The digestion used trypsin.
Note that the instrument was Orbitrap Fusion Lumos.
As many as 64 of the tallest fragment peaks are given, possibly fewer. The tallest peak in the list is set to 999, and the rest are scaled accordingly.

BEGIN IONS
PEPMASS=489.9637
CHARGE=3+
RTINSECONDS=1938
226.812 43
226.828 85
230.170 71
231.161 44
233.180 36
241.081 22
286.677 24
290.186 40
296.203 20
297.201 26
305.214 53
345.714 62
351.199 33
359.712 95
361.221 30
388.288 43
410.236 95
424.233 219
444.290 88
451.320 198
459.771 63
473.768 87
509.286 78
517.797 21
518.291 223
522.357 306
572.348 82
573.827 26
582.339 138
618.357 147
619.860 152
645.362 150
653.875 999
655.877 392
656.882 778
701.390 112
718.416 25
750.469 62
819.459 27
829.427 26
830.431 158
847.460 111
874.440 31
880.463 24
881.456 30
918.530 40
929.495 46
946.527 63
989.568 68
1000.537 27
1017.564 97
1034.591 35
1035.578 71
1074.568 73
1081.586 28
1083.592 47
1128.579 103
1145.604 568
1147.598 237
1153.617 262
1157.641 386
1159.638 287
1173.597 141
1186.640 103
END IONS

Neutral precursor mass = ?
Using (m/z − 1.00728) × 3, the mass is 1466.869 Da.

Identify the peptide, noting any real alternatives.
[TMTpro]-RQEEVAK[TMTpro] (fairly confident, 90%)

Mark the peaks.
b1++ 231.161
b2-NH3++ 286.677
intact tag 305.214
b3-NH3++ 351.199
b3++ 359.712
b4++ 424.233
y1 451.320
b5++ 473.768
b6++ 509.286
y2 522.357
b2-NH3 572.348
b3-NH3 701.390
b3 718.416
y4 750.469
a4 819.459
b4-NH3 830.431
b4 847.460
a5 918.530
b5-NH3 929.495
b5 946.527
a6 989.568
b6-NH3 1000.537
b6 1017.564

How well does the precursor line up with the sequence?
Computed m/z 489.9640, giving -0.6 ppm error.

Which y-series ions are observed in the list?
y1, y2 and y4.

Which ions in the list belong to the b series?
b1, b3, b4, b5 and b6.

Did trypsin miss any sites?
1 (after R1).